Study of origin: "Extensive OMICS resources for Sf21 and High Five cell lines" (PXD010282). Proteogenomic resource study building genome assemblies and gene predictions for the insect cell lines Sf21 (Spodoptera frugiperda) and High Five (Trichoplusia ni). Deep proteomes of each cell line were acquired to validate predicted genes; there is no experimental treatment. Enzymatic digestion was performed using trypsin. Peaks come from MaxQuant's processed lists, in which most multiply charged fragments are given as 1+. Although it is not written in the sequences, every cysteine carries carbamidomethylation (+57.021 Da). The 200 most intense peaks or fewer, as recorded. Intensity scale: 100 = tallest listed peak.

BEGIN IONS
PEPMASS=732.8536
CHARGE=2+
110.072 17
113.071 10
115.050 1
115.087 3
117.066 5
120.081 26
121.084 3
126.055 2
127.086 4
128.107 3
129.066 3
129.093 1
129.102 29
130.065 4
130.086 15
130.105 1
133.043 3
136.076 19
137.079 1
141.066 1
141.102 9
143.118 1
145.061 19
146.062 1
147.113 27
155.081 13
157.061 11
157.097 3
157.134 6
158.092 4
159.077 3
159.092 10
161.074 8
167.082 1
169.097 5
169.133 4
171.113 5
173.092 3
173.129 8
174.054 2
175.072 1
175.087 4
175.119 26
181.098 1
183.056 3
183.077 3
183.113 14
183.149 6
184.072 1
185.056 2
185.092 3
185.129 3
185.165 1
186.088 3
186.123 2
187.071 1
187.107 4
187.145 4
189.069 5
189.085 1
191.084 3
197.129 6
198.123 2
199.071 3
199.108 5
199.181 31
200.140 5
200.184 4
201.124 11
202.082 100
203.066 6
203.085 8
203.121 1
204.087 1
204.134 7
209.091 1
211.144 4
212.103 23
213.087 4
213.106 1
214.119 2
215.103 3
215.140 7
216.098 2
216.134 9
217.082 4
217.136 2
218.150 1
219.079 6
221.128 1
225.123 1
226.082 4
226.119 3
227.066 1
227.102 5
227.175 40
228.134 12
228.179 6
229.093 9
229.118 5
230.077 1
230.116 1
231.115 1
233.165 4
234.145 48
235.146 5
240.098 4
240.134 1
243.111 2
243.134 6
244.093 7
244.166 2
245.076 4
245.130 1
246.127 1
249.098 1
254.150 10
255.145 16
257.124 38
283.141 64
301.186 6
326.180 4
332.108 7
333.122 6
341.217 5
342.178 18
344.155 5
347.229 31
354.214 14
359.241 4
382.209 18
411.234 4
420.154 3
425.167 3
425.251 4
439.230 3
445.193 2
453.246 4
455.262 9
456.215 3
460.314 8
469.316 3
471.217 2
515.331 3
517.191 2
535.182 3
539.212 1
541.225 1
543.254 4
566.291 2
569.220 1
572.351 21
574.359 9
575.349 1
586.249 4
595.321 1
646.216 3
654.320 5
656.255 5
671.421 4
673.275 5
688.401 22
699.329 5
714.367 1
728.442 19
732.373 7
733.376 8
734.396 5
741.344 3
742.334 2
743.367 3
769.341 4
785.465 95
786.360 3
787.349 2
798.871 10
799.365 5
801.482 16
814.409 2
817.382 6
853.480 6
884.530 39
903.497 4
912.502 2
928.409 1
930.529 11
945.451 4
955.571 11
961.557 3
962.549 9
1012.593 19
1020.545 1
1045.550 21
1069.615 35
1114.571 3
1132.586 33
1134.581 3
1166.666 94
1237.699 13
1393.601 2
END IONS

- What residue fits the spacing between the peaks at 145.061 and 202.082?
  Gap 57.021: glycine (G), residue mass 57.021.

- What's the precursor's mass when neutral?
  1463.693 Da, found by subtracting 1.00728 from the m/z and multiplying the difference by 2.

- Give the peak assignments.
  147.113 y1 | 234.145 y2 | 347.229 y3 | 460.314 y4 | 574.359 y5 | 688.401 y6 | 801.482 y7 | 930.529 y8 | 1045.550 y9 | 1132.586 y10 | 145.061 b2 | 202.082 b3 | 333.122 b4 | 420.154 b5 | 535.182 b6 | 129.102 y1-H2O | 130.086 y1-NH3 | 216.134 y2-H2O | 1114.571 y10-H2O | 184.072 b3-H2O | 646.216 b7-H2O | 117.066 a2 | 332.108 internal-SN(+0.98)E | 341.217 internal-NII | 342.178 internal-LNN | 445.193 internal-SN(+0.98)EL | 455.262 internal-LNNI | 471.217 internal-ELNN | 130.105 y1-H2O M+1 | 146.062 b2 M+1 | 203.085 b3 M+1 | 204.087 b3 M+2 | 217.136 y2-H2O M+1 | 235.146 y2 M+1

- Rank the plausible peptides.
  SGGMSN(+0.98)ELNNIISK (near certain)

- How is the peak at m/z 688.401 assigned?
  For m/z 688.401, the assignment is y6: the last 6 residues (NNIISK), charge 1+.

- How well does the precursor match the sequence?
  Referenced to the computed m/z of 732.8536, the error is 0.0 ppm.

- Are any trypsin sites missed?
  None present.